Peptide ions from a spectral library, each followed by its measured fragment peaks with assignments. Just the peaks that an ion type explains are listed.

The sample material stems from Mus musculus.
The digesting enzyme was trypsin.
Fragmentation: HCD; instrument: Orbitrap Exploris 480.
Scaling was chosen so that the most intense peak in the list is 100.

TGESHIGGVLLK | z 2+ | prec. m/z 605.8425
129.102 100 (y1-18), 130.086 40 (y1-17), 147.113 52 (y1), 159.076 22 (b2), 260.198 36 (y2)
288.119 22 (b3), 484.214 22 (a5), 512.210 28 (b5), 555.313 19 (y11^2), 586.394 51 (y6)
597.301 21 (a6), 625.296 52 (b6), 699.475 24 (y7), 836.530 19 (y8), 838.400 71 (b9)
951.497 46 (b10)
P(correct): 99%

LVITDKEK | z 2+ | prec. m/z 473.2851
102.055 5 (imm(E)), 129.102 40 (y1-18), 130.086 7 (y1-17), 147.114 14 (y1), 185.165 98 (a2)
213.160 44 (b2), 244.128 6 (internal DK), 258.146 10 (y2-18), 276.156 7 (y2), 345.177 6 (internal TDK)
367.208 5 (y6^2), 404.251 14 (y3), 519.278 14 (y4), 602.317 7 (y5-18), 620.326 55 (y5)
733.411 100 (y6), 832.481 16 (y7)
P(correct): 99%

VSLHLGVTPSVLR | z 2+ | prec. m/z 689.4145
175.120 10 (y1), 223.156 10 (internal LH-28), 251.151 18 (internal LH), 338.185 7 (internal SLH), 409.256 17 (a4)
437.249 24 (b4), 539.822 23 (y10^2), 571.355 9 (y5), 672.403 15 (y6), 771.472 13 (y7)
828.495 100 (y8), 941.582 64 (y9), 1078.627 10 (y10)
P(correct): 99%

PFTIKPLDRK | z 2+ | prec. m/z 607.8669
129.102 74 (y1-18), 217.134 41 (a2), 245.129 33 (b2), 303.215 17 (y2), 328.166 16 (b3-18)
346.176 46 (b3), 441.251 14 (b4-18), 485.807 13 (y8^2), 559.342 18 (y9^2), 598.863 18 (p-18^2)
628.379 100 (y5), 756.473 50 (y6), 869.552 27 (y7), 970.604 47 (y8), 1117.674 11 (y9)
P(correct): 99%